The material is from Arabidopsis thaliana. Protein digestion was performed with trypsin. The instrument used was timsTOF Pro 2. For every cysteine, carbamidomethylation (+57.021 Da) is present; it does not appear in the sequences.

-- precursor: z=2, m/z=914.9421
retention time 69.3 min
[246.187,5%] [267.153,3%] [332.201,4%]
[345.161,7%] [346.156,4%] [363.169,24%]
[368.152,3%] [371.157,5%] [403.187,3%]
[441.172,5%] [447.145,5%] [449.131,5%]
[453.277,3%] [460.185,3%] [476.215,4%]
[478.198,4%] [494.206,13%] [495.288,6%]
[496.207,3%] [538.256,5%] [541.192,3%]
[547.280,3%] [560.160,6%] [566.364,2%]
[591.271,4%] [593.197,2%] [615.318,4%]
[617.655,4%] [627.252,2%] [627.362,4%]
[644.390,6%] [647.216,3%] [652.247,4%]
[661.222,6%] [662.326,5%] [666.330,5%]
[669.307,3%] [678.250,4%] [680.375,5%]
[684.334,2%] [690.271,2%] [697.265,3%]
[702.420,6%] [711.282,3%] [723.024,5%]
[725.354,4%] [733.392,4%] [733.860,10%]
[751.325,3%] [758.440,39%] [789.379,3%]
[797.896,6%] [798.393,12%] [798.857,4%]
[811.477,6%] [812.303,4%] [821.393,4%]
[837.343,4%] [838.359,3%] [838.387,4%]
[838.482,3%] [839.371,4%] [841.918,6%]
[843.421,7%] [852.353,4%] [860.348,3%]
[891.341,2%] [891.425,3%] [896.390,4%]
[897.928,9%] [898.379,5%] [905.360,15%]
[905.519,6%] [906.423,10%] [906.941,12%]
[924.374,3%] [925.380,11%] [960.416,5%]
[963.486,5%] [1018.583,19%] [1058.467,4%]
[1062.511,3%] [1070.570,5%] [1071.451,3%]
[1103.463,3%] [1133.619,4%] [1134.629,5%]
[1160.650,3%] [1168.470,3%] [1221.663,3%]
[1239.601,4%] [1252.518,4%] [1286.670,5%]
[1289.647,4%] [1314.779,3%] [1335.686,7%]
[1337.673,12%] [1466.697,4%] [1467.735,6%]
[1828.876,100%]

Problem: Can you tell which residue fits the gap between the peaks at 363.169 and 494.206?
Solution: Gap 131.037: methionine (M), residue mass 131.040.

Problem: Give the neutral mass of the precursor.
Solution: (m/z − 1.00728) × 2 = 1827.870 Da.

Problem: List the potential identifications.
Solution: {"FSQMN(+0.98)SDLFGGVDAIVK": 0.95}

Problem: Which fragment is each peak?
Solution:
mz,ion
345.161,b3-H2O
363.169,b3
449.131,internal MN(+0.98)SD
494.206,b4
627.362,y6-NH3
644.390,y6
678.250,b6-H2O
725.354,y14-NH3++
733.860,y14++
758.440,y8
789.379,y15-NH3++
797.896,y15++
798.393,y15++ isotope
905.519,y9
906.423,p-NH3++
924.374,b8
1018.583,y10
1071.451,b9
1133.619,y11
1134.629,y11 isotope
1168.470,b11-NH3
1335.686,y13
1466.697,y14
1828.876,p

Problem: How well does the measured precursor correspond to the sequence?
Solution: The expected m/z is 914.9429, making the error -0.9 ppm.